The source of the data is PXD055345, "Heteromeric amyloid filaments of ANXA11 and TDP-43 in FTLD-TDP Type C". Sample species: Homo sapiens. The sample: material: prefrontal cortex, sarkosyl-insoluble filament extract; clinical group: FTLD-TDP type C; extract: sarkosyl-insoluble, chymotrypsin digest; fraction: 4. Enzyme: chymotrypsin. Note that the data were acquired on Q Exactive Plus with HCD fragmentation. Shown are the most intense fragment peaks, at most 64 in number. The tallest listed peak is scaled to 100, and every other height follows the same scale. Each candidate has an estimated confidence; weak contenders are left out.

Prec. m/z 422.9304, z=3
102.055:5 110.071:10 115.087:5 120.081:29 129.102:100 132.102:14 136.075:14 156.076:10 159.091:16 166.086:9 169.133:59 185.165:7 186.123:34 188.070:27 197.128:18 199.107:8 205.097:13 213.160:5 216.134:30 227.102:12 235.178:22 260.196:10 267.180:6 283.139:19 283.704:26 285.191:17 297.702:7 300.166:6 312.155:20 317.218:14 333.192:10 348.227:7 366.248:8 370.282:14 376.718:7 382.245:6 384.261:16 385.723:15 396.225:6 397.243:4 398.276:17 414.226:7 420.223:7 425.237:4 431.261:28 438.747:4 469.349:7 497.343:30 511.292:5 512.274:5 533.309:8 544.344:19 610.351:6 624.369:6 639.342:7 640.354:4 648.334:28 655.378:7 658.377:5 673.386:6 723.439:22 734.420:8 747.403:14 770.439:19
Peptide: VGKVIPELNGKL, high, 99%
Elemental formula: C58H103N15O16; Theoretical neutral mass: 1265.7707 Da; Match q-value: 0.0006; From protein: Glyceraldehyde-3-phosphate dehydrogenase (GAPDH, P04406); Position in protein: 217-228; Taxon: Homo sapiens; Cleavage: one end was not made by the enzyme
Peaks accounted for: 129.102 [a2]; 497.343 [b5]; 216.134 [y4²⁺]; 431.261 [y4]; 723.439 [b7]; 770.439 [y7]; 544.344 [y5]; 398.276 [internal-GKVI]; 285.191 [b3]; 384.261 [b4]; 385.723 [y7²⁺]; 132.102 [y1]; 317.218 [y3]; 260.196 [y2]; 366.248 [b4-H2O]; 297.702 [b6²⁺]; 655.378 [y6-H2O]; 469.349 [a5]; 639.342 [internal-PELNGK]; 376.718 [y7-H2O²⁺]; 673.386 [y6]; 267.180 [b3-H2O]; 300.166 [internal-NGK]; 102.055 [Imm-E]